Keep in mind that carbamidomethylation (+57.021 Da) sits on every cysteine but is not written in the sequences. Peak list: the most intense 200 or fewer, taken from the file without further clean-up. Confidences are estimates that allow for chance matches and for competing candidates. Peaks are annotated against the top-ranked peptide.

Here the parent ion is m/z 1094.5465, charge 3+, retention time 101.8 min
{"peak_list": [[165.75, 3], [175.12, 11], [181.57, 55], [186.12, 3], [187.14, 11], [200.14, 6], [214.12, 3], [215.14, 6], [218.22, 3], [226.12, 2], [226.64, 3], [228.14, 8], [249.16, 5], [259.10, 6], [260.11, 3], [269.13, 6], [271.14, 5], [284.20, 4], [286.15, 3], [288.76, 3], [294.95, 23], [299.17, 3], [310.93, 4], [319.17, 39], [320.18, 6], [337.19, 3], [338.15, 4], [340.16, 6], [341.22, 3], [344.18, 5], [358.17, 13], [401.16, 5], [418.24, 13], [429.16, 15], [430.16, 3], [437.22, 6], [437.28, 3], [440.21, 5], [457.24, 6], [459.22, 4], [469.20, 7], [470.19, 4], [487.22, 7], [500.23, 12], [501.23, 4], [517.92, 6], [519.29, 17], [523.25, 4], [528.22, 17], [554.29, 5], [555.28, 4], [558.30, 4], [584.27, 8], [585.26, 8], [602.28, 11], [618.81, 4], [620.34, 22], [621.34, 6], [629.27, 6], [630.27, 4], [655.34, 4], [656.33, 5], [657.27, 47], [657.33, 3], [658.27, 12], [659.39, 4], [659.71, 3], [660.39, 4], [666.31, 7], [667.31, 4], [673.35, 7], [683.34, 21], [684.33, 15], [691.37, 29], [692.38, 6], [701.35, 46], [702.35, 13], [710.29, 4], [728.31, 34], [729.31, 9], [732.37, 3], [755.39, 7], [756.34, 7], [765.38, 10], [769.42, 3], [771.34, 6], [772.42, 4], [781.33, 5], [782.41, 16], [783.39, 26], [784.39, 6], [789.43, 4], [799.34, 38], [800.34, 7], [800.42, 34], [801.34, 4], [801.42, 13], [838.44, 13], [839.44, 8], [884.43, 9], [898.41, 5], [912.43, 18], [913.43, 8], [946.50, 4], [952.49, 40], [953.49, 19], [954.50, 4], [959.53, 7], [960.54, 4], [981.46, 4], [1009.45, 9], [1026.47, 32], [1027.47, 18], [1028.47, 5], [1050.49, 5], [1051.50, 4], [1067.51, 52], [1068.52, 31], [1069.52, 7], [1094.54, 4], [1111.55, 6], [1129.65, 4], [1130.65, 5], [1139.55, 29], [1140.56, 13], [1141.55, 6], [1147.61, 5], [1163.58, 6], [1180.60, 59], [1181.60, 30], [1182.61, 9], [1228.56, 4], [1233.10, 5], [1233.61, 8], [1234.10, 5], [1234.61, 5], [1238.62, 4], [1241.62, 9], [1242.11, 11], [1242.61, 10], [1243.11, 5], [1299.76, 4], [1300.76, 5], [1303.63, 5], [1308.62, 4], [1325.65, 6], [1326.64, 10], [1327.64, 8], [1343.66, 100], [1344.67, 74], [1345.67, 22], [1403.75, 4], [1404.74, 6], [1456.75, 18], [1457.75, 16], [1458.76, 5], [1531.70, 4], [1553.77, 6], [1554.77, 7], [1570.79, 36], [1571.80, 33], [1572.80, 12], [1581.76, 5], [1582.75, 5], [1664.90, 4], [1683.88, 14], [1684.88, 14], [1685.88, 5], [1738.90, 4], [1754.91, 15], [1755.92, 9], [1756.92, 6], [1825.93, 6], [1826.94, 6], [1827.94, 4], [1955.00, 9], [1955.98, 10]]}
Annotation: 175.12 y1 +R; 319.17 y3 +GS; 418.24 y4 +V; 519.29 y5 +T; 620.34 y6 +T; 691.37 y7 +A; 838.44 y8 +F; 952.49 y9 +N; 1067.51 y10 +D; 1180.60 y11 +L; 1343.66 y12 +Y; 1456.75 y13 +I; 1570.79 y14 +N; 1683.88 y15 +L; 1754.91 y16 +A; 1955.00 y18 +EA; 1241.62 y24 2+; 215.14 b2 +TL; 344.18 b3 +E; 602.28 b6 +SGN; 701.35 b7 +V; 800.42 b8 +V; 1228.56 b13; 337.19 y7-H2O 2+; 1050.49 y10-NH3; 1163.58 y11-NH3; 1325.65 y12-H2O; 1326.64 y12-NH3; 1553.77 y14-NH3; 1233.10 y24-NH3 2+; 584.27 b6-H2O; 585.26 b6-NH3; 683.34 b7-H2O; 684.33 b7-NH3; 782.41 b8-H2O; 783.39 b8-NH3; 187.14 a2; 673.35 a7; 772.42 a8; 1094.54 precursor 3+; 186.12 int(NV-CO); 200.14 int(LN-CO); 214.12 int(NV); 228.14 int(LN); 259.10 int(SGN); 260.11 int(CV); 269.13 int(PGGG); 271.14 int(GNV); 299.17 int(ALN); 341.22 int(LNI); 358.17 int(SGNV); 429.16 int(PGGGC); 528.22 int(PGGGCV); 320.18 y3 iso1; 430.16 int(PGGGC) iso1; 621.34 y6 iso1; 692.38 y7 iso1; 702.35 b7 iso1; 784.39 b8-NH3 iso1; 801.42 b8 iso1; 839.44 y8 iso1; 953.49 y9 iso1; 954.50 y9 iso2; 1051.50 y10-NH3 iso1; 1068.52 y10 iso1; 1069.52 y10 iso2; 1181.60 y11 iso1; 1182.61 y11 iso2; 1233.61 y24-NH3 2+ iso1; 1242.11 y24 2+ iso1; 1242.61 y24 2+ iso2; 1243.11 y24 2+ iso3; 1327.64 y12-NH3 iso1; 1344.67 y12 iso1; 1345.67 y12 iso2; 1457.75 y13 iso1; 1458.76 y13 iso2; 1554.77 y14-NH3 iso1; 1571.80 y14 iso1; 1572.80 y14 iso2; 1684.88 y15 iso1; 1685.88 y15 iso2; 1755.92 y16 iso1; 1756.92 y16 iso2; 1955.98 y18 iso1
First choice: TLESGNVVPGGGCVEAALNIYLDNFATTVGSR
How sure: 99%
Also possible: none found
Formula: C141H225N39O49S
Bonds covered: 22 of 31
From protein: T-complex protein 1 subunit alpha (TCP1, P12612)
Observed mass: 3280.618 Da
Residues the ladder does not order: T1-L2, S4-N6, P9-C13, E15-A16, G30-S31

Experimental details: Sample from Saccharomyces cerevisiae. Bead-beating lysis, reduction/alkylation, LysC digestion (or Sulfo-NHS acetylation plus trypsin for Lys variants), C18 stage-tip desalting; C18 nanoLC 95-min gradient, Orbitrap Eclipse data-dependent HCD MS/MS. Sample details: material: cells; medium: medium lacking leucine and uracil. enzyme=trypsin. The fragmentation method was HCD, and the measurements were made on Orbitrap Eclipse.